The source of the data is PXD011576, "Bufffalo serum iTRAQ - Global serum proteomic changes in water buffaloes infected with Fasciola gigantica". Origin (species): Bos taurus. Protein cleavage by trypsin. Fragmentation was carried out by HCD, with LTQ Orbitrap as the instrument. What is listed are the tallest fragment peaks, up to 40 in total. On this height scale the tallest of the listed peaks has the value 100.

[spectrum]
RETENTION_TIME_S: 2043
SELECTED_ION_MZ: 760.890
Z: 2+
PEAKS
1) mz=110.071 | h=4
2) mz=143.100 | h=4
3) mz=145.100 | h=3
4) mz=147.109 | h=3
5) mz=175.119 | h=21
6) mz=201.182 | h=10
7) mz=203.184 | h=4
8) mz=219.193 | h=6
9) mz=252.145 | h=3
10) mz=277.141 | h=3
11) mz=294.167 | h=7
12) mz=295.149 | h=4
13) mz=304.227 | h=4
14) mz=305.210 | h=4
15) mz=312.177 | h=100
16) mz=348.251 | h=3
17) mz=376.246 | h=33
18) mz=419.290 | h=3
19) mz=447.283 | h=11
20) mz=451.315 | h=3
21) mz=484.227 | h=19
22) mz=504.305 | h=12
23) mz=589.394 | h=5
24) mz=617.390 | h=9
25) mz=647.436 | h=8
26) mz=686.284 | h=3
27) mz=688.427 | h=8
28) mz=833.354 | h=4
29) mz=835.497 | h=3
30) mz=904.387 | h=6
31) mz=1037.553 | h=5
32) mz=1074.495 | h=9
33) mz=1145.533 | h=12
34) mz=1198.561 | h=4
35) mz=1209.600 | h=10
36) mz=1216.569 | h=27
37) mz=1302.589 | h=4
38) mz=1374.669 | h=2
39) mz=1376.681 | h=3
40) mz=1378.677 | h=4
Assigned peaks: y2 312.177, b1 376.246, y1 175.119, y4 484.227, y11 1145.533, b3 504.305, b2 447.283, b10 1209.600, b4 617.390, y10 1074.495, b5 688.427, y2-H2O 294.167, y8 904.387, b8 1037.553, a4 589.394, y2-NH3 295.149, whole tag 305.210, imm H 110.071, y7 833.354, a1 348.251, b6 835.497, a2 419.290, y6 686.284
Hits:
  [iTRAQ8plex]-AAGLAFSDGDHR	0.99
Modified residues: an iTRAQ 8-plex tag on the N-terminus; Formula: C58[13C]7H101N20[15N]O21; Matched intensity: 76%; Bonds covered: 9 of 11; Precursor neutral mass: 1519.765 Da; Order not fixed by the main ion series: S7-D8, G9-D10